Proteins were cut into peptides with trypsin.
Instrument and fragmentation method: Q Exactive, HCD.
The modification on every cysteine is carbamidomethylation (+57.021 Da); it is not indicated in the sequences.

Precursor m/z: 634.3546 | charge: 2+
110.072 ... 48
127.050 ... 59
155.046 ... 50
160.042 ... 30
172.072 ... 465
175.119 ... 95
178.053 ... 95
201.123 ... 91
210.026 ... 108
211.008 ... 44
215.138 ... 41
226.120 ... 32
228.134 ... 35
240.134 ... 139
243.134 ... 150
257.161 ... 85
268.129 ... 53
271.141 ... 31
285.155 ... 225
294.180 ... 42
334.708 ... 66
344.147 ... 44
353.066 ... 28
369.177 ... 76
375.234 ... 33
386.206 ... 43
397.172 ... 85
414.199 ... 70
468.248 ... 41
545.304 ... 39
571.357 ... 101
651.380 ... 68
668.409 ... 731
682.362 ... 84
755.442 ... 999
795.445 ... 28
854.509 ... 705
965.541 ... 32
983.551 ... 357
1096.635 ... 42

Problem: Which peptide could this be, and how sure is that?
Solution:
- GNLEVSPPVTVR (prob. 99%)

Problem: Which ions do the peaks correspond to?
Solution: 155.05 = b(2)-NH3+, 172.07 = b(2)+, 175.12 = y(1)+, 201.12 = internal VT, 215.14 = internal LE-CO, 228.13 = internal NL, 243.13 = internal LE, 257.16 = a(3)+, 268.13 = b(3)-NH3+, 285.16 = b(3)+, 294.18 = internal PPV, 334.71 = y(6)++, 375.23 = y(3)+, 386.21 = a(4)+, 397.17 = b(4)-NH3+, 414.20 = b(4)+, 571.36 = y(5)+, 651.38 = y(6)-NH3+, 668.41 = y(6)+, 755.44 = y(7)+, 854.51 = y(8)+, 965.54 = y(9)-H2O+, 983.55 = y(9)+, 1096.64 = y(10)+

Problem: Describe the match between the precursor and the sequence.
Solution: The m/z should be 634.3539 in theory, so the error is +1.1 ppm.

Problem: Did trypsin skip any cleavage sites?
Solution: No missed sites.

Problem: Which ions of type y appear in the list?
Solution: y1, y3, y5, y6, y7, y8, y9 and y10.